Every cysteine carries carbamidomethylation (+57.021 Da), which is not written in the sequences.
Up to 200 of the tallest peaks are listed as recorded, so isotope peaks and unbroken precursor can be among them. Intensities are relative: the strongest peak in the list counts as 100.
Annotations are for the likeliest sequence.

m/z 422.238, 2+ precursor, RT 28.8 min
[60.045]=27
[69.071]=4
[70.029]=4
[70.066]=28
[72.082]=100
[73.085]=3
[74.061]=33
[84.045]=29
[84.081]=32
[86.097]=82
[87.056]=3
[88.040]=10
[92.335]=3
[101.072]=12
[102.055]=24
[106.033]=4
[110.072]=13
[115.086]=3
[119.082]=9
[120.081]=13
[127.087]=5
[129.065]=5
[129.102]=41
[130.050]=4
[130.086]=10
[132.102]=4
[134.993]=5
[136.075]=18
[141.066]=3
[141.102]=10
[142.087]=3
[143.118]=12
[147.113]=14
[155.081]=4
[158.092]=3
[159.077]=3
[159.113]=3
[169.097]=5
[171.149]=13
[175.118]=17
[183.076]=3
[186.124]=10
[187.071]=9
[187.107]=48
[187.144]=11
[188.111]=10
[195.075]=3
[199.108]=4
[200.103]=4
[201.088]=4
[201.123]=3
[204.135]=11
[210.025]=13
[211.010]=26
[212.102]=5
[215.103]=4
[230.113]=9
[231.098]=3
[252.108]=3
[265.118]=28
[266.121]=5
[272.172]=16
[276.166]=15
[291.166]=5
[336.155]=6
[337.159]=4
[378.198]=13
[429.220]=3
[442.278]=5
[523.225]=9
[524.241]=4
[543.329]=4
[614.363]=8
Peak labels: V immonium = 72.082, a1 = 74.061, Q-NH3 immonium = 84.045, P immonium = 70.066, y1 = 175.118, Q immonium = 101.072, b2 = 230.113, y6 = 614.363, b2-H2O = 212.102, y4 = 442.278, y5 = 543.329, V immonium iso1 = 73.085, y1-NH3 = 158.092
Ranking:
  TQATPAVR 90%
Modifications: none; Calculated mass: 842.4610 Da; Explained intensity: 28%; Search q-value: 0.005; Protein: Dihydrolipoamide acetyltransferase component of pyruvate dehydrogenase complex (dbt, Q5BKV3); Position in protein: 172-179; Organism: Danio rerio; Stretches of unproven order: T1-Q2, P5-V7

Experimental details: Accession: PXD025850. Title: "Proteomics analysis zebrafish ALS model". Taxon: Danio rerio. Experimental condition: material: whole larvae; time: 6 days post fertilization. The digest was prepared with trypsin. Instrument | Q Exactive.